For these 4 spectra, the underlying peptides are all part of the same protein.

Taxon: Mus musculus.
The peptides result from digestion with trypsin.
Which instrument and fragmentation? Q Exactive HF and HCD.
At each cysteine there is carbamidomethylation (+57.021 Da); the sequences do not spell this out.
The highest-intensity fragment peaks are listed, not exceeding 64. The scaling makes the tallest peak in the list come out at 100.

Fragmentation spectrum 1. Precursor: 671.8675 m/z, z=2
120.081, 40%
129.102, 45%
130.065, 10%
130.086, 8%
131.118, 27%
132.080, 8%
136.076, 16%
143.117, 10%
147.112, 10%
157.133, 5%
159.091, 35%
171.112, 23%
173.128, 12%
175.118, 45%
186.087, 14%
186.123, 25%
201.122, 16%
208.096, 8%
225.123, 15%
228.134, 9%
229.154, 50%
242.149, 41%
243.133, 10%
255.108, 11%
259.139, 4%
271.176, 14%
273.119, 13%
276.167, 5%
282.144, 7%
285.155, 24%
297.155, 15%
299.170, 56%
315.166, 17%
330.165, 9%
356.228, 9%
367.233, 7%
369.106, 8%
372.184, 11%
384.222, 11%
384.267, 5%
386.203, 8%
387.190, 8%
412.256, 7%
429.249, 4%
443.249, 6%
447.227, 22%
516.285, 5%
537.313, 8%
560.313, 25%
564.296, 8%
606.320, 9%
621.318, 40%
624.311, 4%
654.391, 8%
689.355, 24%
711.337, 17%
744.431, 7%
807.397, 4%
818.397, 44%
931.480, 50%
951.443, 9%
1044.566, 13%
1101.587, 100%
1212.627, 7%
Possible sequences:
1) IQGLLEEIGNTR, probability 0.99
Annotated peaks:
120.081, 40% [?]
129.102, 45% [?]
130.065, 10% [?]
130.086, 8% [?]
131.118, 27% [?]
132.080, 8% [?]
136.076, 16% [?]
143.117, 10% [internal GL-CO]
147.112, 10% [?]
157.133, 5% [?]
159.091, 35% [?]
171.112, 23% [internal GL]
173.128, 12% [?]
175.118, 45% [y1]
186.087, 14% [internal QG]
186.123, 25% [?]
201.122, 16% [?]
208.096, 8% [?]
225.123, 15% [b2-NH3]
228.134, 9% [?]
229.154, 50% [?]
242.149, 41% [b2]
243.133, 10% [internal LE]
255.108, 11% [internal GNT-H2O]
259.139, 4% [y2-NH3]
271.176, 14% [a3]
273.119, 13% [internal GNT]
276.167, 5% [y2]
282.144, 7% [b3-NH3]
285.155, 24% [internal IGN]
297.155, 15% [?]
299.170, 56% [b3]
315.166, 17% [?]
330.165, 9% [?]
356.228, 9% [?]
367.233, 7% [?]
369.106, 8% [?]
372.184, 11% [?]
384.222, 11% [?]
384.267, 5% [?]
386.203, 8% [internal IGNT]
387.190, 8% [?]
412.256, 7% [b4]
429.249, 4% [?]
443.249, 6% [?]
447.227, 22% [y4]
516.285, 5% [?]
537.313, 8% [?]
560.313, 25% [y5]
564.296, 8% [?]
606.320, 9% [y11-H2O(2+)]
621.318, 40% [?]
624.311, 4% [?]
654.391, 8% [?]
689.355, 24% [y6]
711.337, 17% [?]
744.431, 7% [?]
807.397, 4% [?]
818.397, 44% [y7]
931.480, 50% [y8]
951.443, 9% [?]
1044.566, 13% [y9]
1101.587, 100% [y10]
1212.627, 7% [y11-NH3]

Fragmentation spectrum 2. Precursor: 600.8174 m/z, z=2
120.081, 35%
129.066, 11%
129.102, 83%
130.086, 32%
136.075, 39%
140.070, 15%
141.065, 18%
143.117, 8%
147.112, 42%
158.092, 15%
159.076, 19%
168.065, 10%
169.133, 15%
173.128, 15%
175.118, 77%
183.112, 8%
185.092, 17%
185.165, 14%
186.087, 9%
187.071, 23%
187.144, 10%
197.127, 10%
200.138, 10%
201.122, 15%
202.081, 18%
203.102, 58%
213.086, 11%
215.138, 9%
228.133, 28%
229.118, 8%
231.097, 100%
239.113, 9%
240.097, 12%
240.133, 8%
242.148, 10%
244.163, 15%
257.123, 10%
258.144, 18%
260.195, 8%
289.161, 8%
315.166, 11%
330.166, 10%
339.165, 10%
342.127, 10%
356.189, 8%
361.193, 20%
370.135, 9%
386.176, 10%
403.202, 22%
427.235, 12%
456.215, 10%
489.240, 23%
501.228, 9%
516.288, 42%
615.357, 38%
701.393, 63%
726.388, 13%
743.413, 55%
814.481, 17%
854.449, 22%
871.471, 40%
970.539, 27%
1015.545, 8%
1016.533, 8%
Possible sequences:
1) TEVQQVLNNR, probability 0.99
Annotated peaks:
120.081, 35% [?]
129.066, 11% [?]
129.102, 83% [?]
130.086, 32% [?]
136.075, 39% [?]
140.070, 15% [?]
141.065, 18% [?]
143.117, 8% [?]
147.112, 42% [?]
158.092, 15% [y1-NH3]
159.076, 19% [?]
168.065, 10% [?]
169.133, 15% [?]
173.128, 15% [?]
175.118, 77% [y1]
183.112, 8% [?]
185.092, 17% [?]
185.165, 14% [?]
186.087, 9% [?]
187.071, 23% [?]
187.144, 10% [?]
197.127, 10% [?]
200.138, 10% [?]
201.122, 15% [?]
202.081, 18% [?]
203.102, 58% [a2]
213.086, 11% [b2-H2O]
215.138, 9% [?]
228.133, 28% [?]
229.118, 8% [?]
231.097, 100% [b2]
239.113, 9% [?]
240.097, 12% [?]
240.133, 8% [?]
242.148, 10% [?]
244.163, 15% [?]
257.123, 10% [?]
258.144, 18% [?]
260.195, 8% [?]
289.161, 8% [y2]
315.166, 11% [?]
330.166, 10% [b3]
339.165, 10% [?]
342.127, 10% [?]
356.189, 8% [internal VQQ]
361.193, 20% [?]
370.135, 9% [?]
386.176, 10% [y3-NH3]
403.202, 22% [y3]
427.235, 12% [?]
456.215, 10% [?]
489.240, 23% [?]
501.228, 9% [?]
516.288, 42% [y4]
615.357, 38% [y5]
701.393, 63% [?]
726.388, 13% [y6-NH3]
743.413, 55% [y6]
814.481, 17% [?]
854.449, 22% [y7-NH3]
871.471, 40% [y7]
970.539, 27% [y8]
1015.545, 8% [?]
1016.533, 8% [?]

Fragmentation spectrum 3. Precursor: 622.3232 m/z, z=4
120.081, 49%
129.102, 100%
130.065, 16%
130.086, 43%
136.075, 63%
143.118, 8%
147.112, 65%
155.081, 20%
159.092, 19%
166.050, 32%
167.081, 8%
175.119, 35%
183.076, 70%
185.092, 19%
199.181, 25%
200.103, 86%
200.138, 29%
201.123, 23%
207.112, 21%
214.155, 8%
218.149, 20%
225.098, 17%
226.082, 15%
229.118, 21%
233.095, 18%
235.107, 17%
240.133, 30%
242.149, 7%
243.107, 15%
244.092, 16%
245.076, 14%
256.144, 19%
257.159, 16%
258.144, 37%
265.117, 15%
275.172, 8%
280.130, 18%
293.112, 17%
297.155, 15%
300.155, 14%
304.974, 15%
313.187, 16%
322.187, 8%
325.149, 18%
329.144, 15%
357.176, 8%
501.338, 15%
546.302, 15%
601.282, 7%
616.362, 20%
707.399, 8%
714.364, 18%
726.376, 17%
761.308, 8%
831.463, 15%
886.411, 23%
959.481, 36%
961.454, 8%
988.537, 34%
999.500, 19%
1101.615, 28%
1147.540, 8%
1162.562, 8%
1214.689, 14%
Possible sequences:
1) AQEMEKDQLAQLLDEKDLLQK, probability 0.99
Annotated peaks:
120.081, 49% [?]
129.102, 100% [y1-H2O]
130.065, 16% [?]
130.086, 43% [y1-NH3]
136.075, 63% [?]
143.118, 8% [?]
147.112, 65% [y1]
155.081, 20% [?]
159.092, 19% [?]
166.050, 32% [?]
167.081, 8% [?]
175.119, 35% [?]
183.076, 70% [b2-NH3]
185.092, 19% [?]
199.181, 25% [?]
200.103, 86% [b2]
200.138, 29% [?]
201.123, 23% [?]
207.112, 21% [?]
214.155, 8% [?]
218.149, 20% [?]
225.098, 17% [?]
226.082, 15% [?]
229.118, 21% [?]
233.095, 18% [?]
235.107, 17% [?]
240.133, 30% [?]
242.149, 7% [?]
243.107, 15% [?]
244.092, 16% [?]
245.076, 14% [?]
256.144, 19% [?]
257.159, 16% [y2-H2O]
258.144, 37% [y2-NH3]
265.117, 15% [?]
275.172, 8% [y2]
280.130, 18% [?]
293.112, 17% [?]
297.155, 15% [?]
300.155, 14% [?]
304.974, 15% [?]
313.187, 16% [internal QLA]
322.187, 8% [?]
325.149, 18% [?]
329.144, 15% [b3]
357.176, 8% [internal DQL]
501.338, 15% [y4]
546.302, 15% [?]
601.282, 7% [?]
616.362, 20% [y5]
707.399, 8% [y12(2+)]
714.364, 18% [?]
726.376, 17% [?]
761.308, 8% [?]
831.463, 15% [?]
886.411, 23% [?]
959.481, 36% [?]
961.454, 8% [?]
988.537, 34% [y8]
999.500, 19% [?]
1101.615, 28% [y9]
1147.540, 8% [?]
1162.562, 8% [?]
1214.689, 14% [y10]

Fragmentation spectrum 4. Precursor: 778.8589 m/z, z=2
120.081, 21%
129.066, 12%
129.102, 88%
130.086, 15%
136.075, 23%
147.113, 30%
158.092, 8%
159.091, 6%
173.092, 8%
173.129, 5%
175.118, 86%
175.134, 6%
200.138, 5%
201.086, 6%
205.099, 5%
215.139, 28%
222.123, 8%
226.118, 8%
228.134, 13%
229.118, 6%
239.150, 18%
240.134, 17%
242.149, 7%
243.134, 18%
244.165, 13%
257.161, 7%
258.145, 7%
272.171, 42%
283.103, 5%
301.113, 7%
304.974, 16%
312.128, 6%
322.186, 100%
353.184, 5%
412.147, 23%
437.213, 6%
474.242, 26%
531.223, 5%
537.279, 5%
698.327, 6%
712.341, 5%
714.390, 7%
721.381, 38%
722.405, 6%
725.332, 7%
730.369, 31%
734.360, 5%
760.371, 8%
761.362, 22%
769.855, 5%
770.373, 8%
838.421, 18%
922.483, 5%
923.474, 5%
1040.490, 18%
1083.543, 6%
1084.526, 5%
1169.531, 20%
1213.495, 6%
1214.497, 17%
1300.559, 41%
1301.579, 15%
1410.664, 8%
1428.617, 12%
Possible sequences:
1) KQMESDIQMYQR, probability 0.99
Annotated peaks:
120.081, 21% [?]
129.066, 12% [?]
129.102, 88% [?]
130.086, 15% [?]
136.075, 23% [imm. Y]
147.113, 30% [?]
158.092, 8% [y1-NH3]
159.091, 6% [?]
173.092, 8% [?]
173.129, 5% [?]
175.118, 86% [y1]
175.134, 6% [?]
200.138, 5% [?]
201.086, 6% [?]
205.099, 5% [?]
215.139, 28% [?]
222.123, 8% [?]
226.118, 8% [?]
228.134, 13% [?]
229.118, 6% [?]
239.150, 18% [b2-H2O]
240.134, 17% [b2-NH3]
242.149, 7% [?]
243.134, 18% [?]
244.165, 13% [?]
257.161, 7% [b2]
258.145, 7% [?]
272.171, 42% [?]
283.103, 5% [?]
301.113, 7% [?]
304.974, 16% [?]
312.128, 6% [?]
322.186, 100% [?]
353.184, 5% [?]
412.147, 23% [?]
437.213, 6% [?]
474.242, 26% [?]
531.223, 5% [?]
537.279, 5% [?]
698.327, 6% [?]
712.341, 5% [?]
714.390, 7% [?]
721.381, 38% [?]
722.405, 6% [?]
725.332, 7% [y5]
730.369, 31% [?]
734.360, 5% [?]
760.371, 8% [?]
761.362, 22% [?]
769.855, 5% [precursor-H2O(2+)]
770.373, 8% [?]
838.421, 18% [y6]
922.483, 5% [?]
923.474, 5% [?]
1040.490, 18% [y8]
1083.543, 6% [?]
1084.526, 5% [?]
1169.531, 20% [y9]
1213.495, 6% [?]
1214.497, 17% [?]
1300.559, 41% [y10]
1301.579, 15% [?]
1410.664, 8% [?]
1428.617, 12% [y11]

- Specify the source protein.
  Centromere-associated protein E (Cenpe, Q6RT24).